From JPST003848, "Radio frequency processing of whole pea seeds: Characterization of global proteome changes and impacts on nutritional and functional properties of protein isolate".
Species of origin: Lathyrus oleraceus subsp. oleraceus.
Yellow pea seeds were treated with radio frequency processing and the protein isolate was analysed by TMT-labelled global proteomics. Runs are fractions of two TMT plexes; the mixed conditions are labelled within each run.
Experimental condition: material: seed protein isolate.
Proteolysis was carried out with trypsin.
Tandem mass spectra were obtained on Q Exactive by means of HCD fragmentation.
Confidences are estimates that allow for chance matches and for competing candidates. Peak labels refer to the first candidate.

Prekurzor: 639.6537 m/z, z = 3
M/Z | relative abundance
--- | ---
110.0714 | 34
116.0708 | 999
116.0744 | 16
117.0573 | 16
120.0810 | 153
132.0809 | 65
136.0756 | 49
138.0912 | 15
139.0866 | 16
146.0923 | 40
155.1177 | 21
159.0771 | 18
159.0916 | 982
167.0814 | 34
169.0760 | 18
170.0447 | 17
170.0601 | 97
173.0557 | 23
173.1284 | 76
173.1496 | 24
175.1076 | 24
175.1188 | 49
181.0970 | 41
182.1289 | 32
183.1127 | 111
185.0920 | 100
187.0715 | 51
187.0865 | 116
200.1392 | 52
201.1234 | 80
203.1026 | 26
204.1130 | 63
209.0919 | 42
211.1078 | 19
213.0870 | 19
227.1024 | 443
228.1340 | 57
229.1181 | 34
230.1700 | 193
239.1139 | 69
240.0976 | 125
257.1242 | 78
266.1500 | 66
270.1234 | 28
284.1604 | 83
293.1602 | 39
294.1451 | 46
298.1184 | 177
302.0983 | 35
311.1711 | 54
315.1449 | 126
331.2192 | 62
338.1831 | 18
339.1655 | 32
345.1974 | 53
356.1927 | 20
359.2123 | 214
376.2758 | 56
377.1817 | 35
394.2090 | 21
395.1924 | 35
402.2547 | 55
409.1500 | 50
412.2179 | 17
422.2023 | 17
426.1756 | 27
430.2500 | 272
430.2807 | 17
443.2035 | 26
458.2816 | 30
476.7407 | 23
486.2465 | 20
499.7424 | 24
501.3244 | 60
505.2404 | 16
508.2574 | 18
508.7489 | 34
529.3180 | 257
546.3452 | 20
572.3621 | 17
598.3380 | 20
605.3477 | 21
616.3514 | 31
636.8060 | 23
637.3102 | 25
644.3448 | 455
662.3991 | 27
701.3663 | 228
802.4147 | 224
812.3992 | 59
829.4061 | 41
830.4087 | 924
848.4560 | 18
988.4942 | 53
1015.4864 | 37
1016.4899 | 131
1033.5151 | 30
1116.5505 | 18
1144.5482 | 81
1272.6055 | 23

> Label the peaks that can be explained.
y1 116.0708 | internal GE-CO 159.0771 | Imm-W 159.0916 | internal DG 173.0557 | internal VT-CO 173.1284 | internal TT-CO 175.1076 | internal VT-H2O 183.1127 | internal TT-H2O 185.0920 | internal GE 187.0715 | internal QV-CO 200.1392 | internal VT 201.1234 | internal TT 203.1026 | internal VE-H2O 211.1078 | y2-H2O 227.1024 | internal QV 228.1340 | internal VE 229.1181 | whole tag 230.1700 | internal QQ 257.1242 | internal DGE 302.0983 | internal WQ 315.1449 | a1 331.2192 | internal QQV 356.1927 | b1 359.2123 | a2 402.2547 | b2 430.2500 | internal WQQ 443.2035 | a3 501.3244 | b3 529.3180 | a4 616.3514 | b4 644.3448 | b5 701.3663 | a6 802.4147 | b6-H2O 812.3992 | b6 830.4087 | a7 988.4942 | b7 1016.4899 | a8 1116.5505 | b8 1144.5482 | b9 1272.6055

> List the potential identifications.
#1 [TMT6plex]-EAVDGEWQQVTTVEP (firm)

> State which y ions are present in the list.
y1.

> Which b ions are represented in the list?
b1, b2, b3, b4, b5, b6, b7, b8 and b9.